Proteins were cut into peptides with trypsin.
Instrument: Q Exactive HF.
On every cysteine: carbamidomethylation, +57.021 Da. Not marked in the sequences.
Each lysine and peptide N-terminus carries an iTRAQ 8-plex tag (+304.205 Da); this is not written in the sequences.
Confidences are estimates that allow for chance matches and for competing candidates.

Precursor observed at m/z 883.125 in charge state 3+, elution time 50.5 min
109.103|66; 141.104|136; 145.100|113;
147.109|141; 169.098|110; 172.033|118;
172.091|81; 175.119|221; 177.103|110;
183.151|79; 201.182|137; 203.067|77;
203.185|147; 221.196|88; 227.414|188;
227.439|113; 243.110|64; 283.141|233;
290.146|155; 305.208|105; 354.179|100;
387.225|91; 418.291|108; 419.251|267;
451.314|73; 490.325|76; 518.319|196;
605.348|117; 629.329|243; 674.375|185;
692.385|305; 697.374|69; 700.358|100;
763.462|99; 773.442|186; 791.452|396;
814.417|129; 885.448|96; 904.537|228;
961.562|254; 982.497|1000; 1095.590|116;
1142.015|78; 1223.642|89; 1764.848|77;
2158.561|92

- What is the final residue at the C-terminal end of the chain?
  Arginine, written R.

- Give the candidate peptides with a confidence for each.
  NVSSVLGFDSNQLPANAPIEDR (99%)

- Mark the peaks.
  PA-CO internal = 141.104; PA internal = 169.098; y1 = 175.119; DS internal = 203.067; NQ internal = 243.110; PAN internal = 283.141; y2 = 290.146; PANA internal = 354.179; SSVL internal = 387.225; b1 = 419.251; a2 = 490.325; b2 = 518.319; b3 = 605.348; y5 = 629.329; b4-H2O = 674.375; b4 = 692.385; y6 = 700.358; a5 = 763.462; b5-H2O = 773.442; b5 = 791.452; y7 = 814.417; y8 = 885.448; b6 = 904.537; b7 = 961.562; y9 = 982.497; y10 = 1095.590; b9 = 1223.642

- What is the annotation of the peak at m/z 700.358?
  mz=700.358; ion=y6; description=the last 6 residues (APIEDR), charge 1+